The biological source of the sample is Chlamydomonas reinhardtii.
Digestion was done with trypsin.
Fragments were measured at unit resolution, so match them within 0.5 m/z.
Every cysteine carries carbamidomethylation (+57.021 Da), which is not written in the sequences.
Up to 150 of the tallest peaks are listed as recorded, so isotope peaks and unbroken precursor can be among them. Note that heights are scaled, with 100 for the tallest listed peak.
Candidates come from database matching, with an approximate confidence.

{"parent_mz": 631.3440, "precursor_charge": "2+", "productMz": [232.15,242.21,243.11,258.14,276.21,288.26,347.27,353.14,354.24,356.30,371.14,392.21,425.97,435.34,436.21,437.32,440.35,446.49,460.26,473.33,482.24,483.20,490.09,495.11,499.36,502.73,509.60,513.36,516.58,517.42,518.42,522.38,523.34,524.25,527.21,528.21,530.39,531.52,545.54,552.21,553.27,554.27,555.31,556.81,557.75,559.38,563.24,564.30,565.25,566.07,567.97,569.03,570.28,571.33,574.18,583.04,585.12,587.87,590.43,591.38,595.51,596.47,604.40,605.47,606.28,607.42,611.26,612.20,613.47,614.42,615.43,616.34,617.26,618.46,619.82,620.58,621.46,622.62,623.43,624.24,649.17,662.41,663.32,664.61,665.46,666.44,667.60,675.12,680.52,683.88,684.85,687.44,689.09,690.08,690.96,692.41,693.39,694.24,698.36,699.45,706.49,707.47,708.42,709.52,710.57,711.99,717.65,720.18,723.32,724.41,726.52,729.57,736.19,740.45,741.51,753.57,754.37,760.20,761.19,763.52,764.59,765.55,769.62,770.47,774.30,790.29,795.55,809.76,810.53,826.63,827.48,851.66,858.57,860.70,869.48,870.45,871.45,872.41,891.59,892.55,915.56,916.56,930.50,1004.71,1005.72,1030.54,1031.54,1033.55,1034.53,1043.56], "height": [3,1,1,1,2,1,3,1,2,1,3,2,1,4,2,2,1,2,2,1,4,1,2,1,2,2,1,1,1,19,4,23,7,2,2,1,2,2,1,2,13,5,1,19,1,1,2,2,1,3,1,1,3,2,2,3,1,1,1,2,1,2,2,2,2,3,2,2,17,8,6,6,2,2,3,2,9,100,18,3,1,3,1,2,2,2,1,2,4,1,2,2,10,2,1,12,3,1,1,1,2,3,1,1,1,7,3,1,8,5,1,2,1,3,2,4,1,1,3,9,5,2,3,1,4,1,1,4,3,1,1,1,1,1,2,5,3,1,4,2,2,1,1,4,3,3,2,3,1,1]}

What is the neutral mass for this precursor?
Neutral mass: 1260.673 Da; formula: (m/z − 1.00728) × 2.

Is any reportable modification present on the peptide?
No, there is none to report.

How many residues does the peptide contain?
It has 11 residues.

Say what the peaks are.
435.34 y3; 522.38 y4; 621.46 y5; 692.41 y6; 763.52 y7; 891.59 y8; 1004.71 y9; 499.36 b4; 570.28 b5; 740.45 b7; 482.24 b4-NH3; 553.27 b5-NH3; 723.32 b7-NH3; 613.47 a6; 622.62 parent-H2O^2+; 483.20 b4-NH3 iso1; 523.34 y4 iso1; 554.27 b5-NH3 iso1; 693.39 y6 iso1; 724.41 b7-NH3 iso1; 764.59 y7 iso1; 892.55 y8 iso1; 1005.72 y9 iso1

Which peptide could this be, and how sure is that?
1) QELQAAVSFLR (0.99)

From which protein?
Mitochondrial proton/calcium exchanger protein (CHLRE_15g639150v5, A0A2K3CWS2), residues 829 to 839.

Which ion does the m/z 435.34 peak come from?
At m/z 435.34: y3, corresponding to the last 3 residues (FLR), charge 1+.

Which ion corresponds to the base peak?
At m/z 622.62 the ion is parent-H2O^2+, which denotes the whole peptide after loss of water.